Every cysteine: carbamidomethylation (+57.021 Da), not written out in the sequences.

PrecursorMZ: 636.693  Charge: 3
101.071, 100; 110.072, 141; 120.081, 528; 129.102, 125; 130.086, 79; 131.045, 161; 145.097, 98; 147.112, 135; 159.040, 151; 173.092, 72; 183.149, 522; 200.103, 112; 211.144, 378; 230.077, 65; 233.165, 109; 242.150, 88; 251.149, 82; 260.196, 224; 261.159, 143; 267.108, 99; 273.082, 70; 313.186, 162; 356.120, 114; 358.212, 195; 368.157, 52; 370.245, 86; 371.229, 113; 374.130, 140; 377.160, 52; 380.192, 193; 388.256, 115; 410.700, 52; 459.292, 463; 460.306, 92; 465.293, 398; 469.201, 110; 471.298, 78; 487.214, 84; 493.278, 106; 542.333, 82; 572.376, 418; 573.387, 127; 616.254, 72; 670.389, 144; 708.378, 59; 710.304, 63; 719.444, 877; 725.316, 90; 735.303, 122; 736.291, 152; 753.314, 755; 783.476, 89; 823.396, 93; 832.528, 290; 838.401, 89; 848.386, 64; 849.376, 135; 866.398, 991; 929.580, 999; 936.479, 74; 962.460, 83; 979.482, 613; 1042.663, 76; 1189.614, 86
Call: [+43.0058]-DNTIEHLLPLFLAQLK
Assignment confidence: high
Elemental formula: C88H142N22O25 | Taxon: Homo sapiens | Observed mass: 1907.057 Da | Stretches of unproven order: none
Peak labels: 147.11 (y1) | 260.20 (y2) | 388.26 (y3) | 459.29 (y4) | 572.38 (y5) | 719.44 (y6) | 832.53 (y7) | 929.58 (y8) | 465.29 (y8^2) | 1042.66 (y9) | 159.04 (b1) | 273.08 (b2) | 374.13 (b3) | 487.21 (b4) | 616.25 (b5) | 753.31 (b6) | 377.16 (b6^2) | 866.40 (b7) | 979.48 (b8) | 1189.61 (b10) | 129.10 (y1-H2O) | 130.09 (y1-NH3) | 370.25 (y3-H2O) | 371.23 (y3-NH3) | 356.12 (b3-H2O) | 469.20 (b4-H2O) | 735.30 (b6-H2O) | 736.29 (b6-NH3) | 368.16 (b6-H2O^2) | 848.39 (b7-H2O) | 849.38 (b7-NH3) | 962.46 (b8-NH3) | 131.05 (a1) | 725.32 (a6) | 838.40 (a7) | 183.15 (LP-CO internal) | 200.10 (AQ internal) | 211.14 (LP internal) | 233.17 (LF-CO internal) | 242.15 (QL internal) | 251.15 (HL internal) | 261.16 (LF internal) | 267.11 (EH internal) | 313.19 (LAQ internal) | 358.21 (PLF internal) | 380.19 (IEH internal) | 471.30 (LPLF internal) | 493.28 (IEHL internal) | 542.33 (PLFLA internal) | 670.39 (PLFLAQ internal) | 101.07 (imm. Q) | 110.07 (imm. H) | 120.08 (imm. F)

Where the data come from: Species sampled: Homo sapiens. The sample: material: cell line; strain: KURAMOCHI. The digesting enzyme was trypsin. Fragmentation | HCD.